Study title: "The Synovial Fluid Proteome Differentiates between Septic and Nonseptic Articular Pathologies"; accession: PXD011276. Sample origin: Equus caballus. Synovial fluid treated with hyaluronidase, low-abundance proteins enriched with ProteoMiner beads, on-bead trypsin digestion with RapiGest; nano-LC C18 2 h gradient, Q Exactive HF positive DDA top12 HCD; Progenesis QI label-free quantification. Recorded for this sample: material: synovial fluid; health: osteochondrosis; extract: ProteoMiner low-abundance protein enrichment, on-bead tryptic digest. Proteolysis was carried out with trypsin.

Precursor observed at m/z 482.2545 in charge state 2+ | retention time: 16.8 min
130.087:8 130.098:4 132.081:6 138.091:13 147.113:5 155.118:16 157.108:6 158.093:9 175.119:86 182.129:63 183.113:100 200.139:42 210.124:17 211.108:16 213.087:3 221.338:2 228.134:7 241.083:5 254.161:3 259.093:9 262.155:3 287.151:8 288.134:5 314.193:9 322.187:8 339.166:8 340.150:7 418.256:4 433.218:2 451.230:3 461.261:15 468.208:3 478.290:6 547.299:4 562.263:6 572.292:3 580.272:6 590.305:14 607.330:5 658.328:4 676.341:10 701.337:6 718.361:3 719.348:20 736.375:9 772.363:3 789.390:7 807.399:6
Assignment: QVEEFRR, 75%
Neutral mass: 962.494 Da
Marked peaks: 175.12 [y1], 478.29 [y3], 607.33 [y4], 736.38 [y5], 228.13 [b2], 789.39 [b6], 157.11 [y1-H2O], 158.09 [y1-NH3], 314.19 [y2-NH3], 461.26 [y3-NH3], 590.31 [y4-NH3], 718.36 [y5-H2O], 719.35 [y5-NH3], 210.12 [b2-H2O], 211.11 [b2-NH3], 339.17 [b3-H2O], 340.15 [b3-NH3], 468.21 [b4-H2O], 772.36 [b6-NH3], 200.14 [a2], 241.08 [int. EE-H2O], 259.09 [int. EE], 433.22 [int. EFR], 562.26 [int. EEFR]